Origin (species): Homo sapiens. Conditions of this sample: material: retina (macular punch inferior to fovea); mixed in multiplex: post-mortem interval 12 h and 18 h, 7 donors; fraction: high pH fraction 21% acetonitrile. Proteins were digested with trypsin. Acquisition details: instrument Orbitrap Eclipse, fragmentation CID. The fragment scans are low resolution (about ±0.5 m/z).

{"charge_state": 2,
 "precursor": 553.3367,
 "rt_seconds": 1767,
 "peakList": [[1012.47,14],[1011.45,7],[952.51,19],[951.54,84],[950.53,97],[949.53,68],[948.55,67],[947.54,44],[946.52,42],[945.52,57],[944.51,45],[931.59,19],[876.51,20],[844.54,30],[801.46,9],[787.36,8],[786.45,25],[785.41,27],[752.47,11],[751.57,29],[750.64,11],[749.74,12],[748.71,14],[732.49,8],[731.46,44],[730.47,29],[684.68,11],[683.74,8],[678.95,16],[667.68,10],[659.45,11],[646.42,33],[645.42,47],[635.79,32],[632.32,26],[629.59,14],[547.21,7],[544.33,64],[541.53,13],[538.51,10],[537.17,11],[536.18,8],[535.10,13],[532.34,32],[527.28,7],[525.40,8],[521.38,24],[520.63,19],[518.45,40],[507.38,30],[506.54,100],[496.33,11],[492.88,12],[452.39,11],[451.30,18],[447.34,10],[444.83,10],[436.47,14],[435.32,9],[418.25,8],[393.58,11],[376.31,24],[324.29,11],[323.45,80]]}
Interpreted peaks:
m/z 659.45: y6
m/z 730.47: y7 +A
m/z 376.31: b1 +[TMTpro]-A
m/z 447.34: b2 +A
m/z 518.45: b3 +A
m/z 632.32: b4 +N
m/z 731.46: b5 +V
m/z 844.54: b6 +I
m/z 931.59: b7 +S
m/z 544.33: precursor-H2O++
m/z 732.49: b5 isotope
Peptide call: [TMTpro]-AAANVISR - 90%
Calculated mass: 1104.6576 Da
Mass error: +1.1 ppm
Intensity explained: 18%
Cleavages seen: 7 of 7
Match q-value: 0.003
Organism: Homo sapiens